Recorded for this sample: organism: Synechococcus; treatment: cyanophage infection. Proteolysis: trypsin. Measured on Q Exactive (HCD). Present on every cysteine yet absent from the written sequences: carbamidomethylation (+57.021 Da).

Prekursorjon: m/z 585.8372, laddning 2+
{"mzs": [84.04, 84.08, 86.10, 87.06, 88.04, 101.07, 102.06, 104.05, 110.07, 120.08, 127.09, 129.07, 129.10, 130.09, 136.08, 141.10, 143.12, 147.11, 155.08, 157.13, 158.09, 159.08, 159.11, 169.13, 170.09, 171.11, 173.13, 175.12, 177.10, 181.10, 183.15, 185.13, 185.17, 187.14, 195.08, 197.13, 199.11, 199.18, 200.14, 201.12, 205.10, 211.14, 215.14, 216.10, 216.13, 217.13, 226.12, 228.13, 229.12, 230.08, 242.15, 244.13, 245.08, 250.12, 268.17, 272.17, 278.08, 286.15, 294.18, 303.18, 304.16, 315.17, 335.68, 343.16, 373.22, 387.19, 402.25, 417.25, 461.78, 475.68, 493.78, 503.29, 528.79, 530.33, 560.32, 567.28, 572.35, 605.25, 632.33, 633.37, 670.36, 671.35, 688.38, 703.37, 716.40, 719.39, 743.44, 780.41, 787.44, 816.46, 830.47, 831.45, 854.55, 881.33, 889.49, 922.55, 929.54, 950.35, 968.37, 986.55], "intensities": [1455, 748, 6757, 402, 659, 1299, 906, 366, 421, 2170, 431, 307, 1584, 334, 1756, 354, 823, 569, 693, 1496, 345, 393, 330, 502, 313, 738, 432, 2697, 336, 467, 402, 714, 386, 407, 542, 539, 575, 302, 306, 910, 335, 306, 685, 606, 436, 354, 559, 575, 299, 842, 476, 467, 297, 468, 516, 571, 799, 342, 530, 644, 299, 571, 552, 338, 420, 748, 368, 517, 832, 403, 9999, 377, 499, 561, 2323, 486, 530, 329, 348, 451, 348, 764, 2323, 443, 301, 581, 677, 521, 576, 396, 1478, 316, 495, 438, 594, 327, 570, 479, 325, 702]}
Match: ALPGLM(ox)AVVQR [high, 99%]
Modified residues: oxidation on M6
Theoretical neutral mass: 1169.6591 Da
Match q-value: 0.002
Neutral mass: 1169.660 Da
Order taken from the database: A1-L2, G4-M6
Ions assigned: 175.12 -> y(1) +R, 303.18 -> y(2) +Q, 402.25 -> y(3) +V, 572.35 -> y(5) +AV, 889.49 -> y(8) +GLM(ox), 986.55 -> y(9) +P, 493.78 -> y(9)²⁺, 185.13 -> b(2) +AL, 670.36 -> b(7), 158.09 -> y(1)-NH3, 286.15 -> y(2)-NH3, 922.55 -> y(9)-CH4SO, 461.78 -> y(9)-CH4SO²⁺, 157.13 -> a(2), 268.17 -> LPG internal, 84.04 -> Imm-Q-NH3, 86.10 -> Imm-L/I, 101.07 -> Imm-Q, 104.05 -> Imm-M
Apparently also in the isolation window: FPSASDM(ox)ESVQGSIQR, 3+, precursor 585.60. Ions: 503.29 -> y(4), 560.32 -> y(5), 605.25 -> b(6), 688.38 -> y(6), 787.44 -> y(7), 881.33 -> b(8), 968.37 -> b(9)